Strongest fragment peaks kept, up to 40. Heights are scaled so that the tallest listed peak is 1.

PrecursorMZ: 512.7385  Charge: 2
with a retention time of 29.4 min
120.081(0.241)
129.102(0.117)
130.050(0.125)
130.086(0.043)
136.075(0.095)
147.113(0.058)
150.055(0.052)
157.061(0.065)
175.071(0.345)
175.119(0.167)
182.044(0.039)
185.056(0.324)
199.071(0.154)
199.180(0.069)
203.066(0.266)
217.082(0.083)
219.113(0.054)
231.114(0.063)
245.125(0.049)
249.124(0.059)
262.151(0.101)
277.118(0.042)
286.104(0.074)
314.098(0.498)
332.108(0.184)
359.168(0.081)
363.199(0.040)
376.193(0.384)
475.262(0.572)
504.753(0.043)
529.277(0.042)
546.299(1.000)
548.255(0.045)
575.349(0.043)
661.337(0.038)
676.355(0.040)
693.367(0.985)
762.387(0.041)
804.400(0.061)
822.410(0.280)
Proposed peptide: DSEFAVNSR (99%)
Formula: C42H65N13O17; Monoisotopic mass: 1023.4621 Da; Error: +0.3 ppm; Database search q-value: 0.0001; Organism: Dicentrarchus labrax; Precursor neutral mass: 1023.462 Da; Order taken from the database: D1-S2
What each peak is: 175.119 -> y1, 262.151 -> y2, 376.193 -> y3, 475.262 -> y4, 546.299 -> y5, 693.367 -> y6, 822.410 -> y7, 203.066 -> b2, 332.108 -> b3, 245.125 -> y2-NH3, 359.168 -> y3-NH3, 529.277 -> y5-NH3, 804.400 -> y7-H2O, 185.056 -> b2-H2O, 314.098 -> b3-H2O, 175.071 -> a2, 199.071 -> int(SE-H2O), 217.082 -> int(SE), 219.113 -> int(FA), 249.124 -> int(EF-CO), 277.118 -> int(EF), 120.081 -> imm F

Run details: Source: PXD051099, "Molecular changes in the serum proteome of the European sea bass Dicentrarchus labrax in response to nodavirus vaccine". The sample originates from Dicentrarchus labrax. Conditions of this sample: material: blood serum. Protease: trypsin. Data were collected on Orbitrap Exploris 480.